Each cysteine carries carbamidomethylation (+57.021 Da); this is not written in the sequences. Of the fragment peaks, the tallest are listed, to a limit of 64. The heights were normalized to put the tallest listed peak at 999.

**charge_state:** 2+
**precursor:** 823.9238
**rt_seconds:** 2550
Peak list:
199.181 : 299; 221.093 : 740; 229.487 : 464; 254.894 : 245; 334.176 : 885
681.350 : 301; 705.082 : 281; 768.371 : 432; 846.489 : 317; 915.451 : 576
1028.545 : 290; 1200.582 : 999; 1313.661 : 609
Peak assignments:
b2 221.093
b3 334.176
y5 681.350
y6 768.371
y7 915.451
y8 1028.545
y10 1200.582
y11 1313.661
Candidates, best first: {"YGLIGDIFSYEELK": "almost certain"}
Modified residues: none; Chemical formula: C78H115N15O24; Theoretical neutral mass: 1645.8239 Da; Bonds covered: 7 of 13; Stretches of unproven order: Y1-G2, G5-D6, Y10-K14

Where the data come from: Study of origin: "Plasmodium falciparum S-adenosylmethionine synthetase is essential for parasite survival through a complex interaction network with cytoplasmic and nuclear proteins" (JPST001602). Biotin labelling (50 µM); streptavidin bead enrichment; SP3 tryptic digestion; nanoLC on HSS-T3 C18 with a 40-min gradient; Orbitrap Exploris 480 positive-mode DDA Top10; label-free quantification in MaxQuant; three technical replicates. Sample details: organism: Plasmodium falciparum; strain: NF54; extract: streptavidin pull-down of biotinylated proteins; method: nanoLC-MS/MS Orbitrap Exploris 480 DDA positive mode. The proteins underwent trypsin digestion. Fragmentation was carried out by HCD.